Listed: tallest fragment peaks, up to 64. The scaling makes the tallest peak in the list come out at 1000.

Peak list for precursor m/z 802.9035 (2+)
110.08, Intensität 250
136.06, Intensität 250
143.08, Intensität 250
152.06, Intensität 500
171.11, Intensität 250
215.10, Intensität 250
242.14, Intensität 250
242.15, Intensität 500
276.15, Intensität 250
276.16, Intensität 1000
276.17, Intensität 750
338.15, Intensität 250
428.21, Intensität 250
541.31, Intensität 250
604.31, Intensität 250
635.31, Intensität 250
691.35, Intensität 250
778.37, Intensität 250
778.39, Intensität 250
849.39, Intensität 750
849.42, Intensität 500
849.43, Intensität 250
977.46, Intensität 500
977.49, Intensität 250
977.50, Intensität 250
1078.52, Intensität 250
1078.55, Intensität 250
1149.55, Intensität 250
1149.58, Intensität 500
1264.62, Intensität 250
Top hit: AAVVDATGAASSAAADTR [0.99]
Modified residues: none | Error: +7.6 ppm | Intensity explained: 33% | Cleavages seen: 9 of 17 | Source protein: Uncharacterized protein (CHLRE_06g263250v5, A0A2K3DMT2) | Precursor neutral mass: 1603.792 Da | Stretches of unproven order: A1-V3, V4-D5, G8-A9, A13-D16, T17-R18
Annotation: 276.17 = y2, 242.15 = b3, 849.42 = y9, 977.46 = y11, 604.31 = y6, 691.35 = y7, 778.37 = y8, 1078.52 = y12, 1149.55 = y13

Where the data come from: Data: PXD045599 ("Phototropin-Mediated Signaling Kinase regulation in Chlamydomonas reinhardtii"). organism=Chlamydomonas reinhardtii. Phosphoproteomics of Chlamydomonas reinhardtii wild type and phototropin mutant cells to find kinases in the phototropin signaling pathway. Cells were dark acclimated and then exposed to blue light. Digestion: trypsin. Instrument = TripleTOF 5600.